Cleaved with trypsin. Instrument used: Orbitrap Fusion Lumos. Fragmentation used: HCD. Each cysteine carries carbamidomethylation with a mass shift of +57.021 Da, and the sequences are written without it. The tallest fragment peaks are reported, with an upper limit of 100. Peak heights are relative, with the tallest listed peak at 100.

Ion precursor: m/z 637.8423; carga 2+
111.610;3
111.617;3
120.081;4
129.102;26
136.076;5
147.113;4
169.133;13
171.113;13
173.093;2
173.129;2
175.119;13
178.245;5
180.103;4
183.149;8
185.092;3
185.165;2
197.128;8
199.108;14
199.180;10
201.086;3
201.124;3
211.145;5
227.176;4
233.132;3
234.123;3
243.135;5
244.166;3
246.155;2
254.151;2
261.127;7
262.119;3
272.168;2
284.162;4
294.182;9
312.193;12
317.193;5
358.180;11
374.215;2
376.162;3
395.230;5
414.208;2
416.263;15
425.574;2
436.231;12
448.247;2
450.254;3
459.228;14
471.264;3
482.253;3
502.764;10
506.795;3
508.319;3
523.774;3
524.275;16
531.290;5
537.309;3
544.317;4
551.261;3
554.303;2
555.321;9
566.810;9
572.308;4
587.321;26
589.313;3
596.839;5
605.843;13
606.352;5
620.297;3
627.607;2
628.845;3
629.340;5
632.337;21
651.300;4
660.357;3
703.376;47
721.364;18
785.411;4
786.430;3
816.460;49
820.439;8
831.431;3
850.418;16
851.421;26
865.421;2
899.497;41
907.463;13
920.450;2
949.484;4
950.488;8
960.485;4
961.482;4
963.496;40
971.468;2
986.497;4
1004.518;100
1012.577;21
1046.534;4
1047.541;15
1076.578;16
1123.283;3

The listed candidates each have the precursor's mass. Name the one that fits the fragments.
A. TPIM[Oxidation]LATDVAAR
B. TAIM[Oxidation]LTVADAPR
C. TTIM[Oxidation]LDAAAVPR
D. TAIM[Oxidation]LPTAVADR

Option: A; peptide: TPIM[Oxidation]LATDVAAR. Matched b and y ions by option: 16 for A, 4 for B, 3 for C and 5 for D.

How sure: 99%
What each peak is:
171.113 → a2
175.119 → y1
199.108 → b2
246.155 → y2
294.182 → b3-H2O
312.193 → b3
317.193 → y3
358.180 → internal PIM[Oxidation]
374.215 → internal IM[Oxidation]L
395.230 → b4-CH4SO
416.263 → y4
450.254 → y9-CH4SO++
459.228 → b4
471.264 → internal PIM[Oxidation]L
482.253 → y9++
531.290 → y5
544.317 → a5
554.303 → b5-H2O
555.321 → y11-CH4SO++
572.308 → b5
587.321 → y11++
605.843 → parent-CH4SO++
628.845 → parent-H2O++
632.337 → y6
703.376 → y7
816.460 → y8
899.497 → y9-CH4SO
963.496 → y9
1012.577 → y10-CH4SO
1076.578 → y10